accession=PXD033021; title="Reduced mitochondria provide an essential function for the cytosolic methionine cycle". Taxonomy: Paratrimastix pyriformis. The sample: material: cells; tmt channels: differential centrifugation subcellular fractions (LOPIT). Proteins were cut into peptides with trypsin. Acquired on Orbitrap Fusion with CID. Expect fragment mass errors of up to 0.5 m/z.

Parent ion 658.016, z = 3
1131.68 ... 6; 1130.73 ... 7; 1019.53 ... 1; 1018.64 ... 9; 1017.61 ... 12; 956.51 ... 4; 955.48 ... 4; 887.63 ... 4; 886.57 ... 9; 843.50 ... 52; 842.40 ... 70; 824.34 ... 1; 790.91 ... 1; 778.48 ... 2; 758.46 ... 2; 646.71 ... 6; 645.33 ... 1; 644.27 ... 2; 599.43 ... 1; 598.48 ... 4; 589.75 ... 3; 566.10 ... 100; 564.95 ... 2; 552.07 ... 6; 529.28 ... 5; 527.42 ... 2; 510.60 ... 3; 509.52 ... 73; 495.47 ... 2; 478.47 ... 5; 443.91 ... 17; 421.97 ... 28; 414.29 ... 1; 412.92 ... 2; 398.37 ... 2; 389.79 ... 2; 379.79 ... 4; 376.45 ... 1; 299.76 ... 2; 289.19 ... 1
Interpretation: [+229.1629]-LALAC[+57.0215]QMIPTDPWAR
Confidence: 99%
Formula: C85[13C]4H143N22[15N]O23S2 | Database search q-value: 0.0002 | Protein: Citrate lyase alpha chain (PAPYR_9652, A0ABQ8U7X2) | Position in protein: 982-996 | Protein's organism: Paratrimastix pyriformis | Observed mass: 1971.026 Da
Interpreted peaks:
b5++: 379.79
y7++: 421.97
b6++: 443.91
y8++: 478.47
b7++: 509.52
b3: 527.42
y4: 529.28
b8++: 566.10
b4: 598.48
b4 13C: 599.43
y5: 644.27
y7: 842.40
b6: 886.57
b6 13C: 887.63
y8: 955.48
b7: 1017.61
b7 13C: 1018.64
b8: 1130.73
b8 13C: 1131.68